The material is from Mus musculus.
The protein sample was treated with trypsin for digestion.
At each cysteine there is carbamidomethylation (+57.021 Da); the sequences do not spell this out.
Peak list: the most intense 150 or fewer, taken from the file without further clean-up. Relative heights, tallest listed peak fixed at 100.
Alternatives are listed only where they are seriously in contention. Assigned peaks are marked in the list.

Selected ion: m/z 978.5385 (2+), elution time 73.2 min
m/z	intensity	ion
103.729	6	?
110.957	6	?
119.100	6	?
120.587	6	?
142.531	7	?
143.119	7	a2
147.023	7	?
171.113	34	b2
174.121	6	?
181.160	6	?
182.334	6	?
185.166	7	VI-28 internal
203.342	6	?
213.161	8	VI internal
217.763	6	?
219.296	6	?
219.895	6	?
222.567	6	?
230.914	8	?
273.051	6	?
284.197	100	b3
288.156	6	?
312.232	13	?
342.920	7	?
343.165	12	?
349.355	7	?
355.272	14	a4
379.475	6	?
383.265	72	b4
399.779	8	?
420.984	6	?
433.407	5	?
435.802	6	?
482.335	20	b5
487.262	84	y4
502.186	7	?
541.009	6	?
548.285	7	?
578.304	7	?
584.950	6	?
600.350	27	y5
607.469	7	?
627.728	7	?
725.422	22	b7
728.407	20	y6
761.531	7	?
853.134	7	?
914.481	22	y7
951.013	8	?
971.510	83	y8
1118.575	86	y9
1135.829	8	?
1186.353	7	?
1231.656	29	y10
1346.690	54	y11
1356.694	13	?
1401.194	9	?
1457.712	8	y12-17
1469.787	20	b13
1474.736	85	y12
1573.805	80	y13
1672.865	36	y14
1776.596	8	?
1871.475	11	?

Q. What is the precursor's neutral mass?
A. (m/z − 1.00728) × 2 = 1955.062 Da.

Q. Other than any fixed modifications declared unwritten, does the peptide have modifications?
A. Negative.

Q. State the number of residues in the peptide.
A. Peptide length = 17 residues.

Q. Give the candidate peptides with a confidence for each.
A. {"AVIVVQDIFGWQLPNTR": 0.99}

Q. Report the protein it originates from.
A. Carboxymethylenebutenolidase homolog (Cmbl, Q8R1G2), residues 44 to 60.